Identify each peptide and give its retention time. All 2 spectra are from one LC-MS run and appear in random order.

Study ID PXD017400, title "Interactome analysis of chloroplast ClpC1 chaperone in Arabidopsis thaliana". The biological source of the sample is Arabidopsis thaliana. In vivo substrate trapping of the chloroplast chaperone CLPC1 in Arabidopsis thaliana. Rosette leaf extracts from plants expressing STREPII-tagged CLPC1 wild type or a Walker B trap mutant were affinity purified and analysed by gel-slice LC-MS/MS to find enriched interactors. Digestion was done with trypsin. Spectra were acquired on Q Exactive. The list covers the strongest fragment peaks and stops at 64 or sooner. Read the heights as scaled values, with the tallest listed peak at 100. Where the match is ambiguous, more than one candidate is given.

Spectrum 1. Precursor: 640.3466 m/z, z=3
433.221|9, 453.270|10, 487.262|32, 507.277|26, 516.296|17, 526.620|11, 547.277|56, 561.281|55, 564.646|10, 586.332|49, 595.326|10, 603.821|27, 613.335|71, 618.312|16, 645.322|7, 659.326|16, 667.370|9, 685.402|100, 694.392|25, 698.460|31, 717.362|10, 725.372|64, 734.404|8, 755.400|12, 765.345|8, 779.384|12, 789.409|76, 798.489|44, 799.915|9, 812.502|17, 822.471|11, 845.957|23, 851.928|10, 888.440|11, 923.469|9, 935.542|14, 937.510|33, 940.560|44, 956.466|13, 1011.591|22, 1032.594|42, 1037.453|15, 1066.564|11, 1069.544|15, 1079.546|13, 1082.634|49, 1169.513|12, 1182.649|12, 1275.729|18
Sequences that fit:
#1 DLLKNEC(pam)PHIVVGTPGR [very likely]
Ion assignments: b4-NH3 at 453.270; y5 at 487.262; b9(2+) at 561.281; y6 at 586.332; y11(2+) at 603.821; y7 at 685.402; y13(2+) at 725.372; y14(2+) at 789.409; y8 at 798.489; y15(2+) at 845.957; y9 at 935.542; y10 at 1032.594
RT (min): 25.9

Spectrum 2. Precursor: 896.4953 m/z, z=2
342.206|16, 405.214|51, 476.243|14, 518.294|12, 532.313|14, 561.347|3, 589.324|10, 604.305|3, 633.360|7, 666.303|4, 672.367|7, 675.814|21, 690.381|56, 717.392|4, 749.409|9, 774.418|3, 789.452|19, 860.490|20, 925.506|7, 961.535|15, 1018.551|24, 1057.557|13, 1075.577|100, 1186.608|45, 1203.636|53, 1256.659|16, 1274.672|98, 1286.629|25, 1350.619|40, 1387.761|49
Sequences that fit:
#1 IYQLAQGGTAVGTGLNTK [very likely]
Ion assignments: b3 at 405.214; b4 at 518.294; y5 at 532.313; y6 at 633.360; y7-H2O at 672.367; y7 at 690.381; b6 at 717.392; y16-H2O(2+) at 749.409; b7 at 774.418; y8 at 789.452; y9 at 860.490; y10 at 961.535; y11 at 1018.551; y12-H2O at 1057.557; y12 at 1075.577; y13-NH3 at 1186.608; y13 at 1203.636; y14-H2O at 1256.659; y14 at 1274.672; y15 at 1387.761
RT (min): 27.3